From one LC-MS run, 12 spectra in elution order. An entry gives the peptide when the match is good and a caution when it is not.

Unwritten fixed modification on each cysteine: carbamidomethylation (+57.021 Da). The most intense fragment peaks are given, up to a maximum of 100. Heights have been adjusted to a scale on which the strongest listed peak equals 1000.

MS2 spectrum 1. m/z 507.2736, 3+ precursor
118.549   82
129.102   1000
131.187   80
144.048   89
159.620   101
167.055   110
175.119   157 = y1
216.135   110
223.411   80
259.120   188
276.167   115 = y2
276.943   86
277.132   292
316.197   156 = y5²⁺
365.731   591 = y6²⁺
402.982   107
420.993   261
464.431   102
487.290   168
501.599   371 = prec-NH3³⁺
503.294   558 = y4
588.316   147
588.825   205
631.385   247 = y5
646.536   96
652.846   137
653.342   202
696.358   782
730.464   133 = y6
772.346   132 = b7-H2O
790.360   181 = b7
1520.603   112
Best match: ASTQHHQVKNLTR [85%]; anything else [15%]

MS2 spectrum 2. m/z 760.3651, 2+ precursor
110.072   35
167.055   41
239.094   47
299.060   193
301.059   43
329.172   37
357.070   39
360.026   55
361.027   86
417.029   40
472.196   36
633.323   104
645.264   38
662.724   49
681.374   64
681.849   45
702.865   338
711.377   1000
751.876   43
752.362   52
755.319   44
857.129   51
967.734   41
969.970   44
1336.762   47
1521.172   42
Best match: unassigned

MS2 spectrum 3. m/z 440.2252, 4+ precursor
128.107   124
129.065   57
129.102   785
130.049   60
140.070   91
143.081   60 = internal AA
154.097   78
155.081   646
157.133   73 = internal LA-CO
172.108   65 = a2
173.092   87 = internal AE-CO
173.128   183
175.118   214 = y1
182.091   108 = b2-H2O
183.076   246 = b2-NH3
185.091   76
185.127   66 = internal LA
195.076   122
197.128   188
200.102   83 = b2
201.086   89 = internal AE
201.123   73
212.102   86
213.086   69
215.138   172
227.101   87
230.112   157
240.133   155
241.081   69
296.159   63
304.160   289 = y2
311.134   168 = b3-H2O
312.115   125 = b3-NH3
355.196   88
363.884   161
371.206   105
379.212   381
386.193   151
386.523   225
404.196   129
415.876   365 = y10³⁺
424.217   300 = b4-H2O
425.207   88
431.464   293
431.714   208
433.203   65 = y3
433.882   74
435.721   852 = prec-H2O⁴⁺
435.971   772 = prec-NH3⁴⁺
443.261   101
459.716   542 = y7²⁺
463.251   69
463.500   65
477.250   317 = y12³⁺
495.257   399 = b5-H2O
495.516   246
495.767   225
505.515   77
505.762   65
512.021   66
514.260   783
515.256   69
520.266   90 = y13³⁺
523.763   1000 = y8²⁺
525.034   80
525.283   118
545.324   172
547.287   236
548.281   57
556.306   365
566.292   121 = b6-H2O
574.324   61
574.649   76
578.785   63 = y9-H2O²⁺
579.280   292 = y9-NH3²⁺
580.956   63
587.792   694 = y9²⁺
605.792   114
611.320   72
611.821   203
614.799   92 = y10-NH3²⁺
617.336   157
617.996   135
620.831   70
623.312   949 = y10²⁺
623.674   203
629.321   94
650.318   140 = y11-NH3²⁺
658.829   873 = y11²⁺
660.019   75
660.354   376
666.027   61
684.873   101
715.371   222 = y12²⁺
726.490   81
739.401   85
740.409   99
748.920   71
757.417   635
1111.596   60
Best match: QAELAAQKAREEEER [99%]

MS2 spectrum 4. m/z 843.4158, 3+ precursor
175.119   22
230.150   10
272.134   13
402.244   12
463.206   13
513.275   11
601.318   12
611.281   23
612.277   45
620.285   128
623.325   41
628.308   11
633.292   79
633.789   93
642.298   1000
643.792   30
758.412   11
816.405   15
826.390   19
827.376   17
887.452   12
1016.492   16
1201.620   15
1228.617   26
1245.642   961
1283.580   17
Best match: no peptide assigned

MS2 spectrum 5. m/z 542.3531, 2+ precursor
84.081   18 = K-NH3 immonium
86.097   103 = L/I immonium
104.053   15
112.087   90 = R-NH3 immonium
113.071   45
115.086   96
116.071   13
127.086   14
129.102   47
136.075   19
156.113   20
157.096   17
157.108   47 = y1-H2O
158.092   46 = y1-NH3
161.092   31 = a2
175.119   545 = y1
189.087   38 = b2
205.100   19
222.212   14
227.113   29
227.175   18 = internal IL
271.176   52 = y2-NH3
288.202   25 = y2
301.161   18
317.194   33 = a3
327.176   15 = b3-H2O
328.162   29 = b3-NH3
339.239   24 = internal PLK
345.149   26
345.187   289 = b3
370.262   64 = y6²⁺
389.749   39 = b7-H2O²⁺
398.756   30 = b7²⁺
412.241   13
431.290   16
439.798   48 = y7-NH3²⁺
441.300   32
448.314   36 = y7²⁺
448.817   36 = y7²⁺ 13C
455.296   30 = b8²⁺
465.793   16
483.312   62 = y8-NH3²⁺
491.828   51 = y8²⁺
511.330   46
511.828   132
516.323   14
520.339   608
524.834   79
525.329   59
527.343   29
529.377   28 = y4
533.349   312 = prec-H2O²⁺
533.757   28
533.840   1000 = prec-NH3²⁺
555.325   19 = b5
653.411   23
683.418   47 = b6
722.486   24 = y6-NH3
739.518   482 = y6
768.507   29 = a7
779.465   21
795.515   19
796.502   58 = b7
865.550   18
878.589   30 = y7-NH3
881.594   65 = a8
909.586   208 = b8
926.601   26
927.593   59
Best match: TSRPLKILR [99%]

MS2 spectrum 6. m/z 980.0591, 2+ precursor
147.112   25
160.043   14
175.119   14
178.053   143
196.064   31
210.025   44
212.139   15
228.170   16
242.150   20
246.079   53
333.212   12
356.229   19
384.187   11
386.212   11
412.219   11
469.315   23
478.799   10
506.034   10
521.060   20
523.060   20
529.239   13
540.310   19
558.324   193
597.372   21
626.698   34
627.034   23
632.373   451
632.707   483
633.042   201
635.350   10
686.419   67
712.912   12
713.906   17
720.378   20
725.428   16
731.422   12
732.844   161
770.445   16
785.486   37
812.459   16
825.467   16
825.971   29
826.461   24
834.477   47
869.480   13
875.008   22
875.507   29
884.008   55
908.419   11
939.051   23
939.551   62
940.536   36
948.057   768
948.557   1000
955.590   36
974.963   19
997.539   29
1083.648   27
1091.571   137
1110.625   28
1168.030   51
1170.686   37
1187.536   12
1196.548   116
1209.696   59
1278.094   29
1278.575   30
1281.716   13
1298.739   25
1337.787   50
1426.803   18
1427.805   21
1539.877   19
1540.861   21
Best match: unassigned

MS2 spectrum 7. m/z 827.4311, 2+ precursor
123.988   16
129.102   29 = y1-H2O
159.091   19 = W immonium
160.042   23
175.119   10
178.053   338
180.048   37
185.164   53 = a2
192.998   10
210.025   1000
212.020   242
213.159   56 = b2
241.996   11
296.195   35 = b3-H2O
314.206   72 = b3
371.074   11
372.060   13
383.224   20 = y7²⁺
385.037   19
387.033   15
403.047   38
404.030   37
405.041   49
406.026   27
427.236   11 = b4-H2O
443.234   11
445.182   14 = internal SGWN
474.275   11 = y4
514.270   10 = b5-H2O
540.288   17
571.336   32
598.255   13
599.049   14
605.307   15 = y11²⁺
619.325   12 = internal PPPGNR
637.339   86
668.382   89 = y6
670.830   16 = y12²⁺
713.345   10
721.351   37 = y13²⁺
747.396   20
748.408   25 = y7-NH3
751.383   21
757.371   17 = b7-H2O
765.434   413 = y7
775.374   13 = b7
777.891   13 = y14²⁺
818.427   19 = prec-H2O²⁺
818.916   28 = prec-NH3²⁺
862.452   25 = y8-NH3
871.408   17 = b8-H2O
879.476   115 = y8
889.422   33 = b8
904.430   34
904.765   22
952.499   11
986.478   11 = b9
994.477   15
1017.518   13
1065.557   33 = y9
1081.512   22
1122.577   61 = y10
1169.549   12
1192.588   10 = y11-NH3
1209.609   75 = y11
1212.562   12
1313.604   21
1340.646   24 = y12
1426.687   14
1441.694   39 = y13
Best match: VLTMSGWNPPPGNRK [99%]

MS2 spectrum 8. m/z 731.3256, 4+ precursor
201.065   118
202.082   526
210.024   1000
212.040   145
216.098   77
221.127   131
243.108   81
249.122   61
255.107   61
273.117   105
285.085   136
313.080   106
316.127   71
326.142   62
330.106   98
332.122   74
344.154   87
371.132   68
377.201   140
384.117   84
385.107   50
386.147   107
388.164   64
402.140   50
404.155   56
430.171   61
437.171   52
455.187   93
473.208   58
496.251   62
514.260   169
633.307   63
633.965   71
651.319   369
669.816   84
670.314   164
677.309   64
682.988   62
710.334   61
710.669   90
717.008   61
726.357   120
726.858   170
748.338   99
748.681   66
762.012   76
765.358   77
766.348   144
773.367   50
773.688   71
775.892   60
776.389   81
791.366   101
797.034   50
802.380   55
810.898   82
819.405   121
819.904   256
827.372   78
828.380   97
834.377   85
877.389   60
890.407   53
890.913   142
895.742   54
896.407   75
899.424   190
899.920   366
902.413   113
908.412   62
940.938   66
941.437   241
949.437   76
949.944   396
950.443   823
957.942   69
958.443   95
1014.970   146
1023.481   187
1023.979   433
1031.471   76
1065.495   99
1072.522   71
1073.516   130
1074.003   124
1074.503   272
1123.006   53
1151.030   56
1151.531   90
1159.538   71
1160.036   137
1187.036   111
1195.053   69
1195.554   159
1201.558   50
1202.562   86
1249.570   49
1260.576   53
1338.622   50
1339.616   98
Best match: none found

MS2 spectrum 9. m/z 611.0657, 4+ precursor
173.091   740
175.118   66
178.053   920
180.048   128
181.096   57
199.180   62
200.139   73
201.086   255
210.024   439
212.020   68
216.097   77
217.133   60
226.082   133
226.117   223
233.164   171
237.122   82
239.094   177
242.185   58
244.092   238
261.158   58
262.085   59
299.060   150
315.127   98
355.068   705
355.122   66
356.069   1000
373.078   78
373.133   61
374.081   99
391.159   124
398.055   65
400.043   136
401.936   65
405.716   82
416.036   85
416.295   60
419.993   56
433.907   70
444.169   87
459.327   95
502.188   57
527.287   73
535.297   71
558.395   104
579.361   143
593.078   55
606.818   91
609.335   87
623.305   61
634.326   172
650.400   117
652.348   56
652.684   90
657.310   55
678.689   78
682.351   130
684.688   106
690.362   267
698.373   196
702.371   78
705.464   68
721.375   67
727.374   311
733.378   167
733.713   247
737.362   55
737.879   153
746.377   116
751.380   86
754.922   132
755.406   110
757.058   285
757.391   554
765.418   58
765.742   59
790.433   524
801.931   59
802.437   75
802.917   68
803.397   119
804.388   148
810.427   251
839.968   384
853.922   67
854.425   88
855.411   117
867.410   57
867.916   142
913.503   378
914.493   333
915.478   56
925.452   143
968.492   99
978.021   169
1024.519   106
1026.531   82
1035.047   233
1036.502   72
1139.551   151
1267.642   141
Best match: no peptide assigned

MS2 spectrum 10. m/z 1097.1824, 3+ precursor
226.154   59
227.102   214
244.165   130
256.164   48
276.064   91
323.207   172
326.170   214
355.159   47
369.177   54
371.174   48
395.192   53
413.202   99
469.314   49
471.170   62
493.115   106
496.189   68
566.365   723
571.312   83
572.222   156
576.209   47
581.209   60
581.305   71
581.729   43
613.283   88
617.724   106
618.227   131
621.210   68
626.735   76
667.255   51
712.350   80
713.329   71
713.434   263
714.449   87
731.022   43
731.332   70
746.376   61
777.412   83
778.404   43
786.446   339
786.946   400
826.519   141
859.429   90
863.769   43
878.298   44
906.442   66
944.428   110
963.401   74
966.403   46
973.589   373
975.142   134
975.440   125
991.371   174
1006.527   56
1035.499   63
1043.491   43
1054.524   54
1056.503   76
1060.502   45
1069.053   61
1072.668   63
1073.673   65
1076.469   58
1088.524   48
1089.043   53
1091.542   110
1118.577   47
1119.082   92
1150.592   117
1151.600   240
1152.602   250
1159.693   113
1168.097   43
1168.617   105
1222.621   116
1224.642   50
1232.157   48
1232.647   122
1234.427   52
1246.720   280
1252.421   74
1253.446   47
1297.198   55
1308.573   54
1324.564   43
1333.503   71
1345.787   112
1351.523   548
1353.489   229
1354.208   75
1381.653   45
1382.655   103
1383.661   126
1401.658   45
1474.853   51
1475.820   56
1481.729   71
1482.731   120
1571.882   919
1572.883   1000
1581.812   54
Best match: not identified

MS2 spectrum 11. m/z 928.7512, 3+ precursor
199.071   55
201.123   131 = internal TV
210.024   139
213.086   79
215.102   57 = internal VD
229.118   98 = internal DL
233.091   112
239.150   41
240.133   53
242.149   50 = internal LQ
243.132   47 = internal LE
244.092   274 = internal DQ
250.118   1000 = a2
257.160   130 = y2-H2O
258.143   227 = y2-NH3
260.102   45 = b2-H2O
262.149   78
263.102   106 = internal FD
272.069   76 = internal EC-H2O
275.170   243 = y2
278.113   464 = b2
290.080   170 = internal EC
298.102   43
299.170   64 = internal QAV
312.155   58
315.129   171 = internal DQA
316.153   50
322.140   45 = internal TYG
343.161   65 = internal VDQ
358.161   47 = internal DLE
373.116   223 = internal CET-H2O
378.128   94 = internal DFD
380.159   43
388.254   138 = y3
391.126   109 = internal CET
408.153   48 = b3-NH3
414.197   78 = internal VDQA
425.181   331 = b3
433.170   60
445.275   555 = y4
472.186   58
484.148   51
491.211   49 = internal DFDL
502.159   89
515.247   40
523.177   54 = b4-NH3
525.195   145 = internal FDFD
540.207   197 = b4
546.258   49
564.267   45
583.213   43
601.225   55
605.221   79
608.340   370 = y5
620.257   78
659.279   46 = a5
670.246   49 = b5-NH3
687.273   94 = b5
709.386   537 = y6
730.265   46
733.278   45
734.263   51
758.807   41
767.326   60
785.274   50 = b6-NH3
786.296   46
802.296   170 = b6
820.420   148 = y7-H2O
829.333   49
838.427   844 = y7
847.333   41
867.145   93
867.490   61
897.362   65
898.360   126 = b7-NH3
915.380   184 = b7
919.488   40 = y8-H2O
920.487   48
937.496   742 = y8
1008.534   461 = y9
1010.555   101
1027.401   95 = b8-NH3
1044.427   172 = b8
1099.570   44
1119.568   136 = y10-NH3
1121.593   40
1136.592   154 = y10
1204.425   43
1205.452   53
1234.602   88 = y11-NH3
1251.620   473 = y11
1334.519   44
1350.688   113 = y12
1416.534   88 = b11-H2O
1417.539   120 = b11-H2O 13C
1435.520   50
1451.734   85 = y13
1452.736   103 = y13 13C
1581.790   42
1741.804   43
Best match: NYFDFDLECETVDQAVETYGLQK [99%]

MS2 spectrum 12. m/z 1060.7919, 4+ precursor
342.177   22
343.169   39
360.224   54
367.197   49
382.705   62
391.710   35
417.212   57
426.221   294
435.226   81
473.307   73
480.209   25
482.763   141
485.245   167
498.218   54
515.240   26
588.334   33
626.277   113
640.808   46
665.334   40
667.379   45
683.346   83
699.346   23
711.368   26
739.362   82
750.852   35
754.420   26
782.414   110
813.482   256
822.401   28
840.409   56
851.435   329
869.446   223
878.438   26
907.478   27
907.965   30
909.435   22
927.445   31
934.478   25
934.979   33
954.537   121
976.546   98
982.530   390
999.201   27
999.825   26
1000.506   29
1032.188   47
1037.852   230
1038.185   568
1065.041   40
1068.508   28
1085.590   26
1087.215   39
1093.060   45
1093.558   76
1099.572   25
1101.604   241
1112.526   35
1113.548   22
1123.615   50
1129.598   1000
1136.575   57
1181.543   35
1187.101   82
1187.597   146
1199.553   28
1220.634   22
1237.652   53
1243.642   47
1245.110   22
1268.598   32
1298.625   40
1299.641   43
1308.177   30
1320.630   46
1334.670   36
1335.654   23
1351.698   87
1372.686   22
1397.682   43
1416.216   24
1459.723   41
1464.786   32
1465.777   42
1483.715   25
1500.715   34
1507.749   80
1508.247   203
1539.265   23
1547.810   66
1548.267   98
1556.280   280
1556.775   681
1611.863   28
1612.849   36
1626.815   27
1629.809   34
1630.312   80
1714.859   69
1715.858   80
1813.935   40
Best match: none found

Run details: Species in the dataset: Homo sapiens and Mus musculus. The digesting enzyme was trypsin. What were the spectra measured on? Q Exactive.